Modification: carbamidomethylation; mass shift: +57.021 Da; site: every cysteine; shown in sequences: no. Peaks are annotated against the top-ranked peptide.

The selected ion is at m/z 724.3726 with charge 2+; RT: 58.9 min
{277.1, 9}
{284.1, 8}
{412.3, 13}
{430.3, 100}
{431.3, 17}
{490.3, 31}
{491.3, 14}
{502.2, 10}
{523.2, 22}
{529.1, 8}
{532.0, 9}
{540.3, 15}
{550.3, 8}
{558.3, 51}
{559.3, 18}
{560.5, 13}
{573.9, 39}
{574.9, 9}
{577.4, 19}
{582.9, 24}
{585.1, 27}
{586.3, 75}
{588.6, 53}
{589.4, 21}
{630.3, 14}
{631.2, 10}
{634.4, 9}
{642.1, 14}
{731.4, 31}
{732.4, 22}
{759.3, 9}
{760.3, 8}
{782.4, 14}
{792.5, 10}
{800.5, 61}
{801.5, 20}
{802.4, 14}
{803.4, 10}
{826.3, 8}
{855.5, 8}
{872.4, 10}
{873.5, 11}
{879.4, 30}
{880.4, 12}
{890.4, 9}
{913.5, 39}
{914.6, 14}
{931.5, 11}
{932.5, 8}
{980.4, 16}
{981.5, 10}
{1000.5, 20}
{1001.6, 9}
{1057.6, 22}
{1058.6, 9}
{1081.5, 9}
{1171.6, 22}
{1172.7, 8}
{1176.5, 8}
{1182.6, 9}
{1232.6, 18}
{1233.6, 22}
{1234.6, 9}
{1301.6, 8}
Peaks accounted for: 430.3 (y4); 558.3 (y5); 800.5 (y7); 913.5 (y8); 1000.5 (y9); 1057.6 (y10); 1171.6 (y11); 586.3 (y11(2+)); 277.1 (b2); 890.4 (b8); 1301.6 (b12); 540.3 (y5-H2O); 782.4 (y7-H2O); 630.3 (b6-H2O); 759.3 (b7-H2O); 872.4 (b8-H2O); 873.5 (b8-NH3); 431.3 (y4 iso1); 559.3 (y5 iso1); 801.5 (y7 iso1); 914.6 (y8 iso1); 1001.6 (y9 iso1); 1058.6 (y10 iso1)
Leading candidate: FENGSIEIKPGEK (confidence 99%)
PTMs: none
Chemical formula: C64H102N16O22
Calculated mass: 1446.7355 Da
Share of listed intensity explained: 47%
From protein: Pyruvate kinase (B9G79_08650, A0A1Z3N867)
Protein positions: 80-92
Species: Bdellovibrio bacteriovorus
Precursor neutral mass: 1446.731 Da
Stretches of unproven order: F1-E2, E7-I8, P10-E12

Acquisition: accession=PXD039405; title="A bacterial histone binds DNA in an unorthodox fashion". Experimental condition: organism: Bdellovibrio bacteriovorus; material: cells; extract: sucrose gradient top fraction (soluble cytosolic proteins); method: LTQ Orbitrap Velos, CID, 120 min stepped gradient. Enzyme used for proteolysis: trypsin. Fragmentation used: CID. Fragment tolerance: 0.5 m/z.